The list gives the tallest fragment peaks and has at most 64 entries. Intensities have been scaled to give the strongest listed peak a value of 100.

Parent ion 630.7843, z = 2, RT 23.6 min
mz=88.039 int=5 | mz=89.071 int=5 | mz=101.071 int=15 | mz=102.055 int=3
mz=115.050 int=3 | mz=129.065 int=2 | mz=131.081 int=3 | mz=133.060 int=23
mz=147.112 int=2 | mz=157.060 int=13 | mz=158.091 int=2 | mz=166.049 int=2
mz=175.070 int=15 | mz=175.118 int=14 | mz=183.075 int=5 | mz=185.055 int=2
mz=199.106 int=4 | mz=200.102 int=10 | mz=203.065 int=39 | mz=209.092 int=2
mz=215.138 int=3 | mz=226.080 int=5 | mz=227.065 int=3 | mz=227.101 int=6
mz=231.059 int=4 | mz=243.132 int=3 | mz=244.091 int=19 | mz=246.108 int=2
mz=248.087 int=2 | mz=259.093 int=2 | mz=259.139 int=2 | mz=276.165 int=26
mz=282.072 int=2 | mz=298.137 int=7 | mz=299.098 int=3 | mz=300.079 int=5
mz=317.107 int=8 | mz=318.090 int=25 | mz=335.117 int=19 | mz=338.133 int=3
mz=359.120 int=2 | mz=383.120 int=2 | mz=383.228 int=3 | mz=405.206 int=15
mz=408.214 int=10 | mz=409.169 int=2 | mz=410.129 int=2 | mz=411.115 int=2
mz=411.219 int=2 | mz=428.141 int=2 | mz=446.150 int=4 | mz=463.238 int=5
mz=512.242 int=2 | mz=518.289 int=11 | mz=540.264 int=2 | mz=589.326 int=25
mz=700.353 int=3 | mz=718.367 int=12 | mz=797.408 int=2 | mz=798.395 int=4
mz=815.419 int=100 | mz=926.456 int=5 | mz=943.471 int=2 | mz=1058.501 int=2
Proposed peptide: SDDQPEAIETR
Confidence: near certain, 99%
Runners-up: none in contention
Mods: none
Molecular formula: C50H81N15O23
Mass error: -7.1 ppm
Explained intensity: 76%
Source protein: Adenylate kinase (adk, A0A0K2G9N7)
Protein's organism: Nitrospira moscoviensis
Fragment assignments: y1 175.118, y2 276.165, y3 405.206, y4 518.289, y5 589.326, y6 718.367, y7 815.419, y7(2+) 408.214, y8 943.471, y9 1058.501, b2 203.065, b3 318.090, b4 446.150, y1-NH3 158.091, y2-NH3 259.139, y6-H2O 700.353, y7-H2O 797.408, y7-NH3 798.395, y8-NH3 926.456, y8-H2O(2+) 463.238, b2-H2O 185.055, b3-H2O 300.079, b4-H2O 428.141, a2 175.070, internal-PE-CO 199.106, internal-PE-H2O 209.092, internal-IE-CO 215.138, internal-PE 227.101, internal-DD 231.059, internal-IE 243.132, internal-DQ 244.091, internal-PEA 298.137, internal-DDQ 359.120, internal-PEAI 411.219, internal-PEAIE 540.264, immonium D 88.039, immonium Q 101.071, immonium E 102.055

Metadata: Taxon: Nitrospira moscoviensis. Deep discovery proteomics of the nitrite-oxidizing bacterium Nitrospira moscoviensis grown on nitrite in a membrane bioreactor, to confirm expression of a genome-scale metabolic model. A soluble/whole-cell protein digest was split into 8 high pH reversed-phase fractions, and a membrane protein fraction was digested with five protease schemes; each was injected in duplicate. Sample conditions: run type: fraction series; strain: M-1; genome: NZ_CP011801.1; material: cells; medium: NOB mineral salts medium with nitrite; setting: membrane bioreactor, steady state; extract: soluble protein fraction, high pH reversed-phase fractionated; fraction: high pH fraction 1. The sample was digested using trypsin. Instrument used: Q Exactive.